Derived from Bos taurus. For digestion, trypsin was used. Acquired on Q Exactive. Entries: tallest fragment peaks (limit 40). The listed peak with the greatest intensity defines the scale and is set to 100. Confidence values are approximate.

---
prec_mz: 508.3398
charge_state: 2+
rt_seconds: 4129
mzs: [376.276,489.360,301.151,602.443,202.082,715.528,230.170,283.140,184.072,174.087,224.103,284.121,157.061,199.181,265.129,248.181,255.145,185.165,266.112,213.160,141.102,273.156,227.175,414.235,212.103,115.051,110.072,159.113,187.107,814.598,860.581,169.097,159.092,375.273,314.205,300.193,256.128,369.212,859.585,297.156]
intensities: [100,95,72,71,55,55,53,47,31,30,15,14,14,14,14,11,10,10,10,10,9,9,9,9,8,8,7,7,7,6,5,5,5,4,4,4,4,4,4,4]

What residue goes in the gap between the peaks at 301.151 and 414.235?
gap=113.084; residue=leucine or isoleucine (L/I); residue mass=113.084

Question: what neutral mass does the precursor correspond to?
1014.665 Da = 2 × (m/z − 1.00728).

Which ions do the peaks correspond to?
376.276 is y1 +K[TMT6plex]; 489.360 is y2 +I; 602.443 is y3 +L; 715.528 is y4 +L; 814.598 is y5 +V; 202.082 is b2 +NS; 301.151 is b3 +V; 414.235 is b4 +L; 184.072 is b2-H2O; 283.140 is b3-H2O; 284.121 is b3-NH3; 174.087 is a2; 273.156 is a3; 159.113 is internal-SV-CO; 169.097 is internal-SV-H2O; 185.165 is internal-VL-CO; 187.107 is internal-SV; 199.181 is internal-LL-CO; 213.160 is internal-VL; 227.175 is internal-LL; 300.193 is internal-SVL; 230.170 is cleaved tag

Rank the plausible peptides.
NSVLLIK[TMT6plex]
Probability: 98%
Alternatives: none found

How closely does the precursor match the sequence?
The expected m/z is 508.3393, making the error +1.0 ppm.

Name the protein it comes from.
Hemopexin (HPX, Q3SZV7), residues 108 to 114.

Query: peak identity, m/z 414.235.
That peak, m/z 414.235, is b4: the first 4 residues (NSVL), charge 1+.